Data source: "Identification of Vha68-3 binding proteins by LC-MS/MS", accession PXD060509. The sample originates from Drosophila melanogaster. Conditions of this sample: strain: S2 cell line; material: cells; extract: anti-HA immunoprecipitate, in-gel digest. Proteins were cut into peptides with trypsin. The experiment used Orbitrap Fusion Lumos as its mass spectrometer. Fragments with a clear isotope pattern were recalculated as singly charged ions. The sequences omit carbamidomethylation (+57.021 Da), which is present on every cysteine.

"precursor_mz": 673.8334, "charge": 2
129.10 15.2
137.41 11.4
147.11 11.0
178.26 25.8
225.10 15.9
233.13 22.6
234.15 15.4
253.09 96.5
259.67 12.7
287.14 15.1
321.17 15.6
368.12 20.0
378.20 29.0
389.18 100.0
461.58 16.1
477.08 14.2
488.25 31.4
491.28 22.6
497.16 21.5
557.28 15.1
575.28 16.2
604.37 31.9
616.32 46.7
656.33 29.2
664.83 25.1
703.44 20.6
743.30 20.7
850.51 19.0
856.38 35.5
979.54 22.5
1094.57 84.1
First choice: DHDEFVLLGSSK [0.99]
Precursor error: +0.6 ppm
Matched intensity: 66%
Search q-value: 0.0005
Observed mass: 1345.652 Da
Peak assignments:
147.11	y1
234.15	y2
321.17	y3
378.20	y4
491.28	y5
604.37	y6
703.44	y7
850.51	y8
979.54	y9
1094.57	y10
616.32	y11++
253.09	b2
368.12	b3
497.16	b4
743.30	b6
856.38	b7
557.28	b10++
129.10	y1-H2O
225.10	a2
664.83	p-H2O++